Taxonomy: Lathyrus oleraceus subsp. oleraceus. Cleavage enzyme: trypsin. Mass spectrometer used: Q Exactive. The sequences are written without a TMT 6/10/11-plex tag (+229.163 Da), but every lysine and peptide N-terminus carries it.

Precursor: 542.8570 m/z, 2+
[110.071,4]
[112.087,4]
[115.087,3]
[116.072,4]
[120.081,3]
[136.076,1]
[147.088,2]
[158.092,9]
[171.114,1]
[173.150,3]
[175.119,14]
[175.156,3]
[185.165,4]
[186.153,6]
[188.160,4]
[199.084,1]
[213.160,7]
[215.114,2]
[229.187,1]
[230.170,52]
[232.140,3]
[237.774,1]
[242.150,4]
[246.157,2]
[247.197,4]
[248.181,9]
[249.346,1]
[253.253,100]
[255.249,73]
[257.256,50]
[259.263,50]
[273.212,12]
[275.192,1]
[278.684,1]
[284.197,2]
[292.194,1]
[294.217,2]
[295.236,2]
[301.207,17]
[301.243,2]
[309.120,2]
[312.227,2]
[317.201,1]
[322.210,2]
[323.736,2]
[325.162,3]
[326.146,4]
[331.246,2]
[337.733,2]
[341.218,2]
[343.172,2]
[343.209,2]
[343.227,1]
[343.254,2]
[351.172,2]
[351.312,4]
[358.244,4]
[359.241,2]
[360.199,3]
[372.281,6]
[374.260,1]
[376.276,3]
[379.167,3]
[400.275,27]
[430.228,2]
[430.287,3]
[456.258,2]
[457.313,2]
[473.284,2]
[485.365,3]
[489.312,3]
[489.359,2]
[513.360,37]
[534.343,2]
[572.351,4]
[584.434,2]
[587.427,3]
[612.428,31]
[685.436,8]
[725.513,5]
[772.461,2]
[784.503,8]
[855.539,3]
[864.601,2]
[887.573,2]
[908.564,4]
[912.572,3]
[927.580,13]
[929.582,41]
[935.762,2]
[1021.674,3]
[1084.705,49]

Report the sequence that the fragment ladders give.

At charge 2+, a precursor m/z of 542.8570 gives a neutral mass of 1083.699 Da.

In the y series, reading runs from the C-terminus and begins at water plus a proton (19.018):
y1 175.119: +156.101 = R
y2 232.140: +57.021 = G
y3 360.199: +128.059 = Q
y4 473.284: +113.085 = L/I
y5 572.351: +99.067 = V
y6 685.436: +113.085 = L/I
y7 784.503: +99.067 = V
Intact peptide (MH+) less the final y ion: 300.20 = A with the terminal +229.16

Reading from the N-terminal end, the b series starts at a proton (1.007):
b1 301.207: +300.200 = A with the terminal +229.16
b2 400.275: +99.068 = V
b3 513.360: +113.085 = L/I
b4 612.428: +99.068 = V
b5 725.513: +113.085 = L/I
From the last b ion to the whole peptide (MH+, less water): 341.18 = an open gap

matched_peptide = AVIVLQGR; calculated_mass = 1083.697 Da. Note that the steps do not separate L from I.

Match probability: 0.99
Peak assignments:
230.170 → tag ion
1084.705 → prec
513.360 → b(3)
612.428 → b(4)
400.275 → b(2)
301.207 → b(1)
175.119 → y(1)
273.212 → a(1)
158.092 → y(1)-NH3
784.503 → y(7)
685.436 → y(6)
372.281 → a(2)
725.513 → b(5)
572.351 → y(5)
112.087 → R-NH3 immonium
485.365 → a(3)
232.140 → y(2)
360.199 → y(3)
343.172 → y(3)-NH3
341.218 → VLQ internal
456.258 → y(4)-NH3
215.114 → y(2)-NH3
473.284 → y(4)
584.434 → a(4)
312.227 → VIV internal
534.343 → prec-NH3^2